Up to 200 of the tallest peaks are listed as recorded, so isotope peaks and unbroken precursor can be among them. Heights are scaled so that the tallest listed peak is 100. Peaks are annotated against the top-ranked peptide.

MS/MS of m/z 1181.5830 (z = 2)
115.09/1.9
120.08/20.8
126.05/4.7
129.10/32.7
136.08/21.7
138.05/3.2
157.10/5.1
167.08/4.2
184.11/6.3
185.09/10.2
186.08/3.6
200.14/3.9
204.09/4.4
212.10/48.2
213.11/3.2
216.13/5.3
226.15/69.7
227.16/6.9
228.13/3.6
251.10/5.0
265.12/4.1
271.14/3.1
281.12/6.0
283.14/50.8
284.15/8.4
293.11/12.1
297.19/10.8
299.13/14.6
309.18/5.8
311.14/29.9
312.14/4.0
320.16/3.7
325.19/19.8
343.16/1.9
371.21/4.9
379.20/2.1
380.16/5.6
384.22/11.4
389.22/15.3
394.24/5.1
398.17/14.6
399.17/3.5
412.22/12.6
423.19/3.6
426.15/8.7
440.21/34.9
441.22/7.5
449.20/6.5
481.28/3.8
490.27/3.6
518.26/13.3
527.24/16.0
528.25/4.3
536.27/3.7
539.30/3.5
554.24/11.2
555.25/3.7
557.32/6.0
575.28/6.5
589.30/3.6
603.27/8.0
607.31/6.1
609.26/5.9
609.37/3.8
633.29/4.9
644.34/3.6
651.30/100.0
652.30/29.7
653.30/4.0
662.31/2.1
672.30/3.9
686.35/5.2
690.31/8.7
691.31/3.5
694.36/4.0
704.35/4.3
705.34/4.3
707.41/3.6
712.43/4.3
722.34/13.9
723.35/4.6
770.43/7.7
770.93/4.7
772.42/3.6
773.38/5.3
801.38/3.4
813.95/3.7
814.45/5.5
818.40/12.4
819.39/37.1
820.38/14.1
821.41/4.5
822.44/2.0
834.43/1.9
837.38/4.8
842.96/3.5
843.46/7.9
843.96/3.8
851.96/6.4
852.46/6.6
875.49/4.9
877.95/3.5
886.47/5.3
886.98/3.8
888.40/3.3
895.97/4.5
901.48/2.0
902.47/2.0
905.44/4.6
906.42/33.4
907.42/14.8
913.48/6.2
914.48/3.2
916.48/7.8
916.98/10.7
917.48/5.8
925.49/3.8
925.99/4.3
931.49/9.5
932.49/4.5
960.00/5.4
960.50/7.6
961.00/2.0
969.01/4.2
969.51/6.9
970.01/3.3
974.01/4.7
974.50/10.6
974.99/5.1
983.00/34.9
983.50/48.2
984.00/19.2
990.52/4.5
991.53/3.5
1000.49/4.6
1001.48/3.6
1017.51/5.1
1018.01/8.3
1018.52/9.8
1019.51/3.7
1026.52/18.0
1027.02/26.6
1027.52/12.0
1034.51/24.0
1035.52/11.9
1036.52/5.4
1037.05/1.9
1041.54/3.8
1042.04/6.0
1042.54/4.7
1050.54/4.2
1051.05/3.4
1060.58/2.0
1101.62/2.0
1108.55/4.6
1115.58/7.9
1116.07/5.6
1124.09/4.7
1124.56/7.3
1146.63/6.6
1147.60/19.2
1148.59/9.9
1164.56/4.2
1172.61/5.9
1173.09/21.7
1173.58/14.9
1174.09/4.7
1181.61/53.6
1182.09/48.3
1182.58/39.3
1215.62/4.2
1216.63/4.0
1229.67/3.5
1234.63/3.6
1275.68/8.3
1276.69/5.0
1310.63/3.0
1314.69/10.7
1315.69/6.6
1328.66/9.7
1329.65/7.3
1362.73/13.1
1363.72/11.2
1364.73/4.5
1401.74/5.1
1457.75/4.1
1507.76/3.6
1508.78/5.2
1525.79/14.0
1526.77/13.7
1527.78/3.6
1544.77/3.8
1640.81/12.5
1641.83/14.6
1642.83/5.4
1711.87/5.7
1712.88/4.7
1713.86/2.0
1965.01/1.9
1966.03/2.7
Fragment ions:
426.15,y3 +YED
554.24,y4 +K
651.30,y5 +P
819.39,y7 +PA
906.42,y8 +S
1034.51,y9 +K
1147.60,y10 +I
1275.68,y11 +K
1362.73,y12 +S
1525.79,y13 +Y
1965.01,y17
983.00,y17 2+
1026.52,y18 2+ +S
311.14,b2 +FY
398.17,b3 +S
609.26,b5 +PN
722.34,b6 +I
837.38,b7 +D
1328.66,b11
1640.81,b14 +KSP
1711.87,b15 +A
969.01,b17 2+ +PK
1050.54,b18 2+ +Y
633.29,y5-H2O
801.38,y7-H2O
888.40,y8-H2O
1507.76,y13-H2O
1508.78,y13-NH3
974.01,y17-H2O 2+
974.50,y17-NH3 2+
1017.51,y18-H2O 2+
1018.01,y18-NH3 2+
380.16,b3-H2O
704.35,b6-H2O
1310.63,b11-H2O
1526.77,b13-NH3
960.00,b17-H2O 2+
960.50,b17-NH3 2+
1041.54,b18-H2O 2+
1042.04,b18-NH3 2+
283.14,a2
694.36,a6
157.10,internal-SP-CO
167.08,internal-SP-H2O
184.11,internal-PN-CO
185.09,internal-SP
200.14,internal-NI-CO
212.10,internal-PN
216.13,internal-SK
226.15,internal-PK
228.13,internal-NI
251.10,internal-YS
265.12,internal-YE-CO
281.12,internal-SPN-H2O
293.11,internal-YE
297.19,internal-APK
299.13,internal-SPN
325.19,internal-PNI
343.16,internal-NID
379.20,internal-YSK
384.22,internal-KSPA
389.22,internal-PKY
394.24,internal-PAPK
412.22,internal-SPNI
440.21,internal-PNID
518.26,internal-PKYE
686.35,internal-PAPKYE
690.31,internal-PNIDYS
120.08,F immonium
136.08,Y immonium
213.11,internal-PN iso1
227.16,internal-PK iso1
284.15,a2 iso1
312.14,b2 iso1
399.17,b3 iso1
441.22,internal-PNID iso1
555.25,y4 iso1
652.30,y5 iso1
653.30,y5 iso2
691.31,internal-PNIDYS iso1
723.35,b6 iso1
820.38,y7 iso1
907.42,y8 iso1
961.00,b17-NH3 2+ iso1
969.51,b17 2+ iso1
970.01,b17 2+ iso2
983.50,y17 2+ iso1
984.00,y17 2+ iso2
1018.52,y18-NH3 2+ iso1
1027.02,y18 2+ iso1
1027.52,y18 2+ iso2
1035.52,y9 iso1
1036.52,y9 iso2
1042.54,b18-NH3 2+ iso1
1051.05,b18 2+ iso1
1527.78,b13-NH3 iso1
1712.88,b15 iso1
Peptide: FYSPNIDYSKIKSPAPKYED [0.99]
PTMs: none
Calculated mass: 2361.1529 Da
Precursor mass error: -0.6 ppm
Matched intensity: 64%
Bonds covered: 16 of 19
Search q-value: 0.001
Order taken from the database: F1-Y2, P4-N5, E19-D20

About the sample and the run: Sample species: Diaphorina citri. The peptides were not produced by a protease digestion step. Instrument of acquisition: Orbitrap Fusion Lumos.